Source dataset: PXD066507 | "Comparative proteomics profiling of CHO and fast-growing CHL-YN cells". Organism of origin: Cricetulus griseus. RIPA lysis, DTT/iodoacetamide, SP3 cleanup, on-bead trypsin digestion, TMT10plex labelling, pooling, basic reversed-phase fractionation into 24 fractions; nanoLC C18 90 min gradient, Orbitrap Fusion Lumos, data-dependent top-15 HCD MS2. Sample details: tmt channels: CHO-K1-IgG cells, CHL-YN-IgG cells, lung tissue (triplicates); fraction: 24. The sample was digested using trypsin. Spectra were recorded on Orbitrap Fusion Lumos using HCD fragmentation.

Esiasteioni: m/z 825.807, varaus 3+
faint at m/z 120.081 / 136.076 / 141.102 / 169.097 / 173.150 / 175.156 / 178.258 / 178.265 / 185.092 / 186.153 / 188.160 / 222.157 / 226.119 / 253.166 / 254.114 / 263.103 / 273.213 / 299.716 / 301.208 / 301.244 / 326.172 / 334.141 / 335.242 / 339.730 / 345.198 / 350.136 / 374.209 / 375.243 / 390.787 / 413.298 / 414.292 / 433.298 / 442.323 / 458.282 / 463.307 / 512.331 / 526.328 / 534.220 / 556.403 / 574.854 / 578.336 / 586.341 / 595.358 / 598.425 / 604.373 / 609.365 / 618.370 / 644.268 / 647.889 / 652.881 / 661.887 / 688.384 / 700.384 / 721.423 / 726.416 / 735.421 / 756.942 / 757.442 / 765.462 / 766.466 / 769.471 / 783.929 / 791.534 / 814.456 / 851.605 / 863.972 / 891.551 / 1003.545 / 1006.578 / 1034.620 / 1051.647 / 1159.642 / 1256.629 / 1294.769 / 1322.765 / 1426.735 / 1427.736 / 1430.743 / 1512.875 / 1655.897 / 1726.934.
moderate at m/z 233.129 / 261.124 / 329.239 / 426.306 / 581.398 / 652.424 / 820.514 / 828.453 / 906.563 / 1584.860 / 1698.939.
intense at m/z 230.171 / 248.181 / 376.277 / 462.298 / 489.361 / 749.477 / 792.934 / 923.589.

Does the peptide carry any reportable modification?
Yes, namely a TMT 6/10/11-plex tag on the N-terminus and a TMT 6/10/11-plex tag on K18.

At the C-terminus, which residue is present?
The residue is lysine (K).

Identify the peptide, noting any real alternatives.
(tmt)-VIRPLDQPSSFDAAPYIK(tmt) (99%)

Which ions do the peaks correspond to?
376.277 is y1, 489.361 is y2, 652.424 is y3, 749.477 is y4, 375.243 is y4^2, 820.514 is y5, 891.551 is y6, 1006.578 is y7, 329.239 is b1, 442.323 is b2, 598.425 is b3, 299.716 is b3^2, 923.589 is b6, 462.298 is b6^2, 1051.647 is b7, 526.328 is b7^2, 574.854 is b8^2, 618.370 is b9^2, 1322.765 is b10, 661.887 is b10^2, 735.421 is b11^2, 1584.860 is b12, 792.934 is b12^2, 1655.897 is b13, 828.453 is b13^2, 1726.934 is b14, 863.972 is b14^2, 581.398 is b3-NH3, 339.730 is b4-NH3^2, 791.534 is b5-NH3, 906.563 is b6-NH3, 1034.620 is b7-NH3, 609.365 is b9-H2O^2, 652.881 is b10-H2O^2, 726.416 is b11-H2O^2, 783.929 is b12-H2O^2, 301.244 is a1, 1294.769 is a10, 1698.939 is a14, 141.102 is internal AP-CO, 169.097 is internal AP, 185.092 is internal PS, 226.119 is internal QP, 233.129 is internal PY-CO, 261.124 is internal PY, 263.103 is internal FD, 326.172 is internal PLD, 334.141 is internal FDA, 350.136 is internal SFD, 374.209 is internal PYI, 534.220 is internal PSSFD, 120.081 is immonium F, 136.076 is immonium Y, 230.171 is tag ion

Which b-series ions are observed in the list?
b1, b2, b3, b6, b7, b8, b9, b10, b11, b12, b13 and b14.

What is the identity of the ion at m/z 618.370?
That peak, m/z 618.370, is b9^2: the first 9 residues (VIRPLDQPS), charge 2+.

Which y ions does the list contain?
y1, y2, y3, y4, y5, y6 and y7.